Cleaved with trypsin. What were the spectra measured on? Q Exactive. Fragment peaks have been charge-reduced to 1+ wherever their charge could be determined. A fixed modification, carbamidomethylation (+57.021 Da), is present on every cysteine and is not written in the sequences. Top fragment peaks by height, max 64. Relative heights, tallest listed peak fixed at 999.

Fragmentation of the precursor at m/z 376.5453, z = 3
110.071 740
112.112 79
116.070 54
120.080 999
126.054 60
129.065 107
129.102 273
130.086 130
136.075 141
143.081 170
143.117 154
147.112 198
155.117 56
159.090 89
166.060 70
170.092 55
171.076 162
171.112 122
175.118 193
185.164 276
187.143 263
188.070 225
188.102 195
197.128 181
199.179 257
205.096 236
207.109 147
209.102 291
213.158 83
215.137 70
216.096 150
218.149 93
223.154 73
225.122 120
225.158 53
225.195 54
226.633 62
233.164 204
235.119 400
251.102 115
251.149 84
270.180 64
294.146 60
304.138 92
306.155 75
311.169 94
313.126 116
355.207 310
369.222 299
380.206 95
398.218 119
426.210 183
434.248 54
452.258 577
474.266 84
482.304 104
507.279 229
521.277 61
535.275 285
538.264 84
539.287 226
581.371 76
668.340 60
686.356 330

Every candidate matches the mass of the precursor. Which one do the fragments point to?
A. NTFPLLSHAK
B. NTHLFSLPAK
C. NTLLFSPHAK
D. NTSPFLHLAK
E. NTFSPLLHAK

The answer is C, NTLLFSPHAK. Matched fragment ions of the b and y series: 4 for A, 3 for B, 8 for C, 4 for D and 5 for E.

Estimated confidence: 99%
What each peak is:
110.071	imm(H)
120.080	imm(F)
129.102	y1-H2O
130.086	y1-NH3
147.112	y1
188.102	a2
216.096	b2
218.149	y2
226.633	y4²⁺
306.155	internal PHA
311.169	b3-H2O
355.207	y3
434.248	y4-H2O
452.258	y4
521.277	y5-H2O
539.287	y5
686.356	y6